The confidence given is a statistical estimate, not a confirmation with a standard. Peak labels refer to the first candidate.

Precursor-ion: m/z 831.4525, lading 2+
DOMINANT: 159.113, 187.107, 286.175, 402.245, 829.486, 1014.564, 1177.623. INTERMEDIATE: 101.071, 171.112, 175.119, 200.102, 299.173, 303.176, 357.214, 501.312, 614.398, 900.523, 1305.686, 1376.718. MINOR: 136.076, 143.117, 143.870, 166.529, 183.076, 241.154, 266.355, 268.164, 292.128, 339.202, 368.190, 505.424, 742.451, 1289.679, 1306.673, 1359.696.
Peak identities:
m/z 101.071: imm Q
m/z 136.076: imm Y
m/z 143.117: internal VA-CO
m/z 159.113: a2
m/z 171.112: internal VA
m/z 175.119: y1
m/z 187.107: b2
m/z 200.102: internal AQ
m/z 268.164: b3-H2O
m/z 286.175: b3
m/z 292.128: internal QY
m/z 299.173: internal VAQ
m/z 303.176: y2
m/z 339.202: b4-H2O
m/z 357.214: b4
m/z 402.245: y3
m/z 501.312: y4
m/z 614.398: y5
m/z 742.451: y6
m/z 829.486: y7
m/z 900.523: y8
m/z 1014.564: y9
m/z 1177.623: y10
m/z 1305.686: y11
m/z 1359.696: y12-NH3
m/z 1376.718: y12
Best match: SVVAQYNASQLVVQR
Reliability: 0.99
Mods: none | Molecular formula: C72H120N22O23 | Calculated mass: 1660.8897 Da | Cleavages seen: 13 of 14 | From protein: Prohibitin (PCOR1329_LOCUS77453, A0ABN9XNS0)

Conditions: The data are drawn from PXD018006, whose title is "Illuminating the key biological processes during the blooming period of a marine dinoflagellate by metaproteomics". The origin of the sample is Prorocentrum donghaiense. The sample: material: cells (field phytoplankton); setting: coastal sea, dinoflagellate bloom area; extract: tryptic peptides, high-pH reversed-phase fraction. The protease used was trypsin. Measured on Q Exactive HF (HCD).